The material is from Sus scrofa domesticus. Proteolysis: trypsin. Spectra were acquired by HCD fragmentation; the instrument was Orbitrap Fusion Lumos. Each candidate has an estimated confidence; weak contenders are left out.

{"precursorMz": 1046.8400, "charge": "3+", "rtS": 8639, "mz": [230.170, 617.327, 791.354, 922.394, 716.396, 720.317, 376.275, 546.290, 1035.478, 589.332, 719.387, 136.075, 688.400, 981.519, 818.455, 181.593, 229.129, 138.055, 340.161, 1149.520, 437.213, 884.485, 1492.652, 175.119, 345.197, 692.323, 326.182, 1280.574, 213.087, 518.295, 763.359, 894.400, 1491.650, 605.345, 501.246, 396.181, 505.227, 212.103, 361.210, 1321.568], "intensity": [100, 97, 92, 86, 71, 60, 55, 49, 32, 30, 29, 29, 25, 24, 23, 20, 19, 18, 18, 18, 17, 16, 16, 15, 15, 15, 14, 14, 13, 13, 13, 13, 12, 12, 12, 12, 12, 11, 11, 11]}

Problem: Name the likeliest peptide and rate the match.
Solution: (tmt)-DC(cam)SQAMLNGDTTSGLYTIYVNNDK(tmt) (prob. 0.99)

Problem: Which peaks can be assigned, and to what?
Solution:
y1	376.275
y3	605.345
y4	719.387
y5	818.455
y6	981.519
b1	345.197
b2	505.227
b4	720.317
b5	791.354
b6	922.394
b7	1035.478
b8	1149.520
b10	1321.568
a4	692.323
a5	763.359
a6	894.400
imm Y	136.075
whole tag	230.170

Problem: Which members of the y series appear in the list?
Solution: y1, y3, y4, y5 and y6.